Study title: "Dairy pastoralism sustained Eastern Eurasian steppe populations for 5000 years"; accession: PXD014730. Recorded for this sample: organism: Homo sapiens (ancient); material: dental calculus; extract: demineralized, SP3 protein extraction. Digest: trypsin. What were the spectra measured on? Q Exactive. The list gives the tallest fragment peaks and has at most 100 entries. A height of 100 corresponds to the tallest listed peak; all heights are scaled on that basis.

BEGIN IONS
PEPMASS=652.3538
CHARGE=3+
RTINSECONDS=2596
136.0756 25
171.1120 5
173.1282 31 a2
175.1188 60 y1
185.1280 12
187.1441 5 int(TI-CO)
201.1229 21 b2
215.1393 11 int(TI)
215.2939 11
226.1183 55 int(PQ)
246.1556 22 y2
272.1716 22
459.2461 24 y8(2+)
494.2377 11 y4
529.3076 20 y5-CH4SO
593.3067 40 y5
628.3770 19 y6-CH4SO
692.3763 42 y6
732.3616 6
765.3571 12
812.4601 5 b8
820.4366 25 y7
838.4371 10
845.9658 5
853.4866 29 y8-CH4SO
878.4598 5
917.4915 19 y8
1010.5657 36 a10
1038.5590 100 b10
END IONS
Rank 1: VTITRPGSPEPQVVTM(+15.99)AR
Conf.: 99%
Also possible: none in contention
Mods: oxidation on M16
Monoisotopic mass: 1954.0306 Da
Precursor mass error: +4.6 ppm
Explained intensity: 83%
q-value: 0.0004
Measured neutral mass: 1954.040 Da